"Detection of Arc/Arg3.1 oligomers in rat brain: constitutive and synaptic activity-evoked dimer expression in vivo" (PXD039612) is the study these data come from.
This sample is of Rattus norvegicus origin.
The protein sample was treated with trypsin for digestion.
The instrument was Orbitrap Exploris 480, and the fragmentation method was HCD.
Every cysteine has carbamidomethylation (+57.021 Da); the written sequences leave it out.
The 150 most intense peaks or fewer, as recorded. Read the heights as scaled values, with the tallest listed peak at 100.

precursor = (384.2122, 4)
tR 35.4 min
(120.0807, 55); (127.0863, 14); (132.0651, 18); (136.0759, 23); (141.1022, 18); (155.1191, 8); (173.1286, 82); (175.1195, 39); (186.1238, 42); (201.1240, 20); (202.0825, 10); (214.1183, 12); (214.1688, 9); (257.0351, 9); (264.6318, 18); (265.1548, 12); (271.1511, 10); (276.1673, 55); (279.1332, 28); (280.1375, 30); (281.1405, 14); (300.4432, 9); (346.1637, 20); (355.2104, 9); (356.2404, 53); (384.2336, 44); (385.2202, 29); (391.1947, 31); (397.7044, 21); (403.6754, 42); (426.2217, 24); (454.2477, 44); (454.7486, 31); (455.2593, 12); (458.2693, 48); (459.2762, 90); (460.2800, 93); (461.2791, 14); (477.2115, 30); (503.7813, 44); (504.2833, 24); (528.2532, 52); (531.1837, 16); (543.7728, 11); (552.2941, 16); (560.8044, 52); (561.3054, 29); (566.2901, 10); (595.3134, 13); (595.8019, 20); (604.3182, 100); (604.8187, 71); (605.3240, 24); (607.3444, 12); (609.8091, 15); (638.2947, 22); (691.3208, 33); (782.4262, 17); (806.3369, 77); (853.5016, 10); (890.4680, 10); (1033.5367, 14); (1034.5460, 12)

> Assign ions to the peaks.
175.1195 → y1
186.1238 → a2
214.1183 → b2
397.7044 → y6^2
426.2217 → y3
454.2477 → y7^2
454.7486 → y7^2+i
503.7813 → y8^2
504.2833 → y8^2+i
552.2941 → y9-NH3^2
560.8044 → y9^2
561.3054 → y9^2+i
595.3134 → y10-H2O^2
595.8019 → y10-NH3^2
604.3182 → y10^2
604.8187 → y10^2+i
605.3240 → y10^2+2i
638.2947 → y5
890.4680 → y7-NH3

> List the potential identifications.
#1 NVLSNVLRPDNHR 99%